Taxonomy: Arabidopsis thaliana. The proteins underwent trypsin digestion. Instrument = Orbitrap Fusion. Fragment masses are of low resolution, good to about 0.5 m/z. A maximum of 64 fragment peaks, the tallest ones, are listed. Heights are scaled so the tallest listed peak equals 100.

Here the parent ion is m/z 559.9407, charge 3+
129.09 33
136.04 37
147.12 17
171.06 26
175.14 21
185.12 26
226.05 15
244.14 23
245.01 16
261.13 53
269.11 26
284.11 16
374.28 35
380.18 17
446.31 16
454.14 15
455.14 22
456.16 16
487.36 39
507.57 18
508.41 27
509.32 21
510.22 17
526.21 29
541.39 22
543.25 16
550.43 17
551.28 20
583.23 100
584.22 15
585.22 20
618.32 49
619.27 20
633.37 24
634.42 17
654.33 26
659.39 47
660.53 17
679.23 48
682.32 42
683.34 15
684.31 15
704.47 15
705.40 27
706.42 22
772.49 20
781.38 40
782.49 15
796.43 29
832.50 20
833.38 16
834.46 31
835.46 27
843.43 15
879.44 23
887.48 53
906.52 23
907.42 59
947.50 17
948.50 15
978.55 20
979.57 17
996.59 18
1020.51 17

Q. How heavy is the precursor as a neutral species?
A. The neutral mass is 1676.800 Da, from (m/z − 1.00728) × 3.

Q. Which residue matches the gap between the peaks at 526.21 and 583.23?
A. A gap of 57.02 fits glycine (G), residue mass 57.02.

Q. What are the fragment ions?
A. y1 at 147.12; y2 at 261.13; y3 at 374.28; y4 at 487.36; y5 at 618.32; y6 at 781.38; y8 at 996.59; y13++ at 705.40; b2 at 269.11; b4 at 455.14; b5 at 526.21; b6 at 583.23; b7 at 682.32; b8 at 796.43; y1-H2O at 129.09; y8-H2O at 978.55; b3-H2O at 380.18; y2-NH3 or y4++ at 244.14; imm(Y) at 136.04; b6 iso1 at 584.22; y5 iso1 at 619.27; b7 iso1 at 683.34; y6 iso1 at 782.49

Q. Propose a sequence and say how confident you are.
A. HMEGAGVNTYMLINK [almost certain, 99%]

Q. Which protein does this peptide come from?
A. Catalase-1 (CAT1, Q96528), residues 201 to 215 (not unique: other genes encoding it, 1).